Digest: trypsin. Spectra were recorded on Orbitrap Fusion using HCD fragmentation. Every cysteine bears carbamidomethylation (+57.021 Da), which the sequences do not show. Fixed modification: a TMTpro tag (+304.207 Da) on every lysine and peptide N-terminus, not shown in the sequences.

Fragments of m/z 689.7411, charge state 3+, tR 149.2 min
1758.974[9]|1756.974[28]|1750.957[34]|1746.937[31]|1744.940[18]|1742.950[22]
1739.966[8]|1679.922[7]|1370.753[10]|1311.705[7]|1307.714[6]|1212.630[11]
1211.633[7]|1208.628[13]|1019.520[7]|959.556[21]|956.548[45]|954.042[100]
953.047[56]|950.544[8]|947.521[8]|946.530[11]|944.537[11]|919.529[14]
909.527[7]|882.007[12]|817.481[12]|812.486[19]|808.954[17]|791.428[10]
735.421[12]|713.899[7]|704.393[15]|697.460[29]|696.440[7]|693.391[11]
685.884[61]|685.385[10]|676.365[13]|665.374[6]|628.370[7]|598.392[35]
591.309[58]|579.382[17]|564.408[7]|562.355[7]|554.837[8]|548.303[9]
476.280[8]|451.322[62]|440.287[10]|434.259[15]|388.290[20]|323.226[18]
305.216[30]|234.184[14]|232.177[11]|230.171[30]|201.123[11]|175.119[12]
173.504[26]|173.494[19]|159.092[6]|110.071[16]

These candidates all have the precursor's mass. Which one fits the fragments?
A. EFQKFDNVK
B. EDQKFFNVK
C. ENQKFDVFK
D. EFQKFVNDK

ENQKFDVFK, labeled C. In terms of matched b and y ions, the counts are 4 for A, 4 for B, 16 for C and 4 for D.

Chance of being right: 0.99
Ions assigned:
| m/z | ion |
|---|---|
| 305.216 | tag ion |
| 434.259 | b(1) |
| 451.322 | y(1) |
| 548.303 | b(2) |
| 554.837 | b(4)^2 |
| 598.392 | y(2) |
| 628.370 | b(5)^2 |
| 676.365 | b(3) |
| 685.884 | b(6)^2 |
| 696.440 | y(6)^2 |
| 697.460 | y(3) |
| 735.421 | b(7)^2 |
| 808.954 | b(8)^2 |
| 812.486 | y(4) |
| 817.481 | y(8)^2 |
| 959.556 | y(5) |
| 1370.753 | b(6) |